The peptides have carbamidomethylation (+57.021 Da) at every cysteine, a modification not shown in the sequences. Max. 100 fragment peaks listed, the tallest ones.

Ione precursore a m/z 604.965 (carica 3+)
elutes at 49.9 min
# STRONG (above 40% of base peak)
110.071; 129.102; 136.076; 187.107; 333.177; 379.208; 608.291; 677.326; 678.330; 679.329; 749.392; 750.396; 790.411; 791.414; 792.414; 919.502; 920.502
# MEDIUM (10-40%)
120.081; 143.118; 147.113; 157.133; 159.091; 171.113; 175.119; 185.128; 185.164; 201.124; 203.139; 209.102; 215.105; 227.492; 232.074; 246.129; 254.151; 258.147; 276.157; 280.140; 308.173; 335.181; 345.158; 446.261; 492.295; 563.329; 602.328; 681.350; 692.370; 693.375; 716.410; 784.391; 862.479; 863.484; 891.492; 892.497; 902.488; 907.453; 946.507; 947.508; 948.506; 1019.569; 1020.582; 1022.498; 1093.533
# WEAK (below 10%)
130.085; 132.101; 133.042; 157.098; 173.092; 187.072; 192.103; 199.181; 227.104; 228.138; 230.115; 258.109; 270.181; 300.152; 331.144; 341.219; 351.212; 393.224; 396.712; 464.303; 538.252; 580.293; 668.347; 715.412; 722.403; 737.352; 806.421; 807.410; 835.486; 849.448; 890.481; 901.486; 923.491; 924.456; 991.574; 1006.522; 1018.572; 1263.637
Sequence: DVYTAGIATHFVDFEK, 0.90
Modified residues: none
Chemical formula: C84H121N19O26
Calculated monoisotopic mass: 1811.8730 Da
Share of listed intensity explained: 16%
Organism: Bos taurus
Neutral mass: 1811.873 Da
Residues whose order the peaks leave open: D1-V2, Y3-A5, G6-I7, T9-H10, F11-V12, D13-F14
Labelled peaks:
110.071	immonium H
120.081	immonium F
129.102	y1-H2O
130.085	y1-NH3
136.076	immonium Y
147.113	y1
187.107	a2
215.105	b2
258.147	y2-H2O
276.157	y2
538.252	y4
784.391	y6
1022.498	y8
1093.533	y9
1263.637	y11

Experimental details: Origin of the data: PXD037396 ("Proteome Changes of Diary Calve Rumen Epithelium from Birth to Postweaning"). Biological source: Bos taurus. Experimental condition: strain: Holstein; material: rumen epithelium. The sample was digested using trypsin. The spectra come from Q Exactive HF, and fragmentation was by HCD.